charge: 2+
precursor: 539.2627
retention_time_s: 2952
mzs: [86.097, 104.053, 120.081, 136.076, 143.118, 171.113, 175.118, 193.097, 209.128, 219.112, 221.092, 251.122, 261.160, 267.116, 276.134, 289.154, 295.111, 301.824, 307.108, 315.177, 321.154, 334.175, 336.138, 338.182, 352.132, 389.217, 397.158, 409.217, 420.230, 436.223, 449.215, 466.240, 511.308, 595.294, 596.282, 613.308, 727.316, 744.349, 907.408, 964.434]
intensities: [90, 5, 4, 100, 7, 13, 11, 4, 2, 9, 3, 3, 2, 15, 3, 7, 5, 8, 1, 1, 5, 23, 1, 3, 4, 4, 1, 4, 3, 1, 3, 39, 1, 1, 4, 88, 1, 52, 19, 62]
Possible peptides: {"IGYMFGAYR": "99%"}
Molecular formula: C51H72N12O12S
Monoisotopic mass: 1076.5113 Da
Precursor error: -0.5 ppm
Intensity explained: 93%
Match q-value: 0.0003
Species: Sordaria macrospora
Observed mass: 1076.511 Da
Specificity: one end was not made by the enzyme
Stretches of unproven order: none
Peak annotations:
* 175.118 = y1
* 338.182 = y2
* 409.217 = y3
* 466.240 = y4
* 613.308 = y5
* 744.349 = y6
* 907.408 = y7
* 964.434 = y8
* 171.113 = b2
* 334.175 = b3
* 321.154 = y2-NH3
* 449.215 = y4-NH3
* 596.282 = y5-NH3
* 727.316 = y6-NH3
* 143.118 = a2
* 193.097 = internal GY-CO
* 221.092 = internal GY
* 267.116 = internal YM-CO
* 276.134 = internal FGA
* 295.111 = internal YM
* 336.138 = internal MFG
* 352.132 = internal GYM
* 86.097 = L/I immonium
* 104.053 = M immonium
* 120.081 = F immonium
* 136.076 = Y immonium

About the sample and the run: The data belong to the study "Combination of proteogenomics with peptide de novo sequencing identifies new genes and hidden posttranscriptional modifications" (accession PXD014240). The sample analysed here came from Sordaria macrospora. Conditions of this sample: strain: R19027 (wild type); genotype: wild type; genome: PRJNA391581; material: mycelium; time: 7 days; medium: BMM liquid medium; method: trypsin digestion, pH 8. The proteins underwent trypsin digestion.